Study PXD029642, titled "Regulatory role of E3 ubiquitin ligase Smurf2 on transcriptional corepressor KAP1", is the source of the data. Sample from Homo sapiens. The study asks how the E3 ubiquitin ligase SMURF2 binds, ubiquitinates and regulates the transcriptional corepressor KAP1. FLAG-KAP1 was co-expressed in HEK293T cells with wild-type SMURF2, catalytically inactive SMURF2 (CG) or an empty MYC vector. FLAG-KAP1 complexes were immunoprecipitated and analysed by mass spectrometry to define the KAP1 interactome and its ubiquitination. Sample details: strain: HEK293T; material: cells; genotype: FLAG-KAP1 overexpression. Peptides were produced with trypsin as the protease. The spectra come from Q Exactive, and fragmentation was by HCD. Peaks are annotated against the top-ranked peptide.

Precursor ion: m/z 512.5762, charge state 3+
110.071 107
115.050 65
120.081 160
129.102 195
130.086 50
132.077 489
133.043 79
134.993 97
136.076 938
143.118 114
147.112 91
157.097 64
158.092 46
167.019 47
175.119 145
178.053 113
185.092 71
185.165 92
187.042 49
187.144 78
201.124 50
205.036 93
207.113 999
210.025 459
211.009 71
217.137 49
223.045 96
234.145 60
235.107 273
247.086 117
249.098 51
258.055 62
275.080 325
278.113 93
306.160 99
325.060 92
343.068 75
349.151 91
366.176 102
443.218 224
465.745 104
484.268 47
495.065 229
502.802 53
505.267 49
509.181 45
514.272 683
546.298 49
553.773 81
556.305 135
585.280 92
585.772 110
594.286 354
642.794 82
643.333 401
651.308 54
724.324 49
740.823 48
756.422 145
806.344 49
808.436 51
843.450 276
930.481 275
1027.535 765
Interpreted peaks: 110.071 is immonium H, 133.043 is immonium C(cam), 136.076 is immonium Y, 157.097 is internal-PS-CO, 158.092 is y1-NH3+, 175.119 is y1+, 185.092 is internal-PS, 201.124 is internal-SL, 207.113 is a2+, 235.107 is b2+, 247.086 is internal-NC[Carbamidomethyl]-CO, 275.080 is internal-NC[Carbamidomethyl], 278.113 is internal-YN, 306.160 is y2+, 349.151 is b3+, 443.218 is y3+, 465.745 is y8++, 505.267 is y9-H2O++, 509.181 is b4+, 514.272 is y9++, 556.305 is y4+, 585.280 is y10-H2O++, 585.772 is y10-NH3++, 594.286 is y10++, 642.794 is y11-NH3++, 643.333 is y5+, 651.308 is y11++, 724.324 is y12-NH3++, 756.422 is y6+, 843.450 is y7+, 930.481 is y8+, 1027.535 is y9+
ID: AYNC[Carbamidomethyl]PSSLSIHMR
Match confidence: 99%
Modifications: carbamidomethylation on C4 | Bonds covered: 11 of 12 | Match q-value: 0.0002 | Protein: Zinc finger protein 699 (ZNF699, Q32M78) | Protein positions: 399-411 | Neutral mass: 1534.707 Da